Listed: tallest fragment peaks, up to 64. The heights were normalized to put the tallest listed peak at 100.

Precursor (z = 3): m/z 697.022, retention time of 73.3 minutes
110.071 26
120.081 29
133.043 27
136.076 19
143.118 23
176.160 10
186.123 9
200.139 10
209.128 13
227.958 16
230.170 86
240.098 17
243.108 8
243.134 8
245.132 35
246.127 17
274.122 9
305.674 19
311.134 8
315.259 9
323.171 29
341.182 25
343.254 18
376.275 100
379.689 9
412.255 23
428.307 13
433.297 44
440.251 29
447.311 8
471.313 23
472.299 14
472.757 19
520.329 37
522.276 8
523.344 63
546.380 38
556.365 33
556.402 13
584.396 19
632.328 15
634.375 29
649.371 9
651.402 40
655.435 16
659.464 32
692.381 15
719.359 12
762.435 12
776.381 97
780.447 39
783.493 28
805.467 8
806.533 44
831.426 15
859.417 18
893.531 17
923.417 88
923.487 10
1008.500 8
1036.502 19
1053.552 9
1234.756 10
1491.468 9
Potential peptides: {"[+229.1629]-IEC[+57.0215]SGM[+15.9949]IC[+57.0215]LEQFK[+229.1629]": "99%"}
PTMs: a TMT 6/10/11-plex tag on the N-terminus, carbamidomethylation on C3, oxidation on M6, carbamidomethylation on C8 and a TMT 6/10/11-plex tag on K13
Chemical formula: C84[13C]8H151N19[15N]2O27S3
Calculated monoisotopic mass: 2088.0460 Da
Matched intensity: 48%
Bonds covered: 12 of 12
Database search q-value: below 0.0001
From protein: Elongation factor 1 alpha-like factor (eRF3, P91944)
Taxon: Drosophila melanogaster
Neutral mass: 2088.044 Da
Identified fragments:
y1	376.275
b5	776.381
b6	923.417
cleaved tag	230.170
y2	523.344
y3	651.402
y4	780.447
y3-NH3	634.375
imm. F	120.081
imm. C(cam)	133.043
b7	1036.502
b6-CH4SO	859.417
b1	343.254
y5	893.531
b3	632.328
b2	472.299
y4-H2O	762.435
b4	719.359
a1	315.259
y6	1053.552
a7	1008.500

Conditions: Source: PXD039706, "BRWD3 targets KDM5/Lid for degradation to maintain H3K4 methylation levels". Organism: Drosophila melanogaster. Sample details: material: embryos; time: 18-24 h after egg laying; extract: anti-HA immunoprecipitation; mixed conditions: BRWD3-HA IP and Oregon-R control IP, 3 replicates each. Proteolysis was carried out with trypsin. Acquisition details: instrument Orbitrap Fusion, fragmentation HCD.